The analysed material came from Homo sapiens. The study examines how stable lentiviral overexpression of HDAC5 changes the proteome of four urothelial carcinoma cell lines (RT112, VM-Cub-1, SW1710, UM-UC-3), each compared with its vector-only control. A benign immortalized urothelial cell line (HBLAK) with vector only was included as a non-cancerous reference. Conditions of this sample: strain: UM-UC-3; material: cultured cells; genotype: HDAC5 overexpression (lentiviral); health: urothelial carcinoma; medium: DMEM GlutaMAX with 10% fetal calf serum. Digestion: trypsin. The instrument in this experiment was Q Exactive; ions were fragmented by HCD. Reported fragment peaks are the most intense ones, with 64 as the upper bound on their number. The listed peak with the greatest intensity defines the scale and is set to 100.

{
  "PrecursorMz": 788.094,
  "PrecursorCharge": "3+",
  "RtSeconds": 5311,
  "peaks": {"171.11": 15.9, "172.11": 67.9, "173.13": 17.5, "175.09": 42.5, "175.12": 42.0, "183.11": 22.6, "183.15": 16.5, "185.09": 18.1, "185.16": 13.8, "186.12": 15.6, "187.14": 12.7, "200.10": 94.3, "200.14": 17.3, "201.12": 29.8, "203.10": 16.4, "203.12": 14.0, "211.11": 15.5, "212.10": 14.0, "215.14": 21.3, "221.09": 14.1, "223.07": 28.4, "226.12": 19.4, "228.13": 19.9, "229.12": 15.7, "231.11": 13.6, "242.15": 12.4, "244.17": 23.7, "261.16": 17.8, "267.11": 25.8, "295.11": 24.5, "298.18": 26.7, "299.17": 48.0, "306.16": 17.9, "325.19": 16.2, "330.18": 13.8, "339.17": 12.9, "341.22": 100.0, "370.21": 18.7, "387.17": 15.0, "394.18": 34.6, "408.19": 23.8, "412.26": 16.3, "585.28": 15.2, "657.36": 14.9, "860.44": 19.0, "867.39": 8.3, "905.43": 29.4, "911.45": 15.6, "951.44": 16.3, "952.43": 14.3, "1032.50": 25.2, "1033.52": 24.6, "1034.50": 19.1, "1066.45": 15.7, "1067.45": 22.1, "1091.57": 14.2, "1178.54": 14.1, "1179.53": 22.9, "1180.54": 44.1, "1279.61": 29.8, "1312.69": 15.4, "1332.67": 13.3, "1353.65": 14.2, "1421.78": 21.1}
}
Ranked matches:
- [Carbamidomethyl]-AAVAWEAGKPLSIEEIEVAPPK, probability 0.40
Annotation: y2 +PK 244.17; y3 +P 341.22; y3++ 171.11; y4 +A 412.26; y13 1421.78; b2 +[Carbamidomethyl]-AA 200.10; b3 +V 299.17; b4 +A 370.21; a2 172.11; internal AVA 242.15; internal PLS 298.18; internal AWE 387.17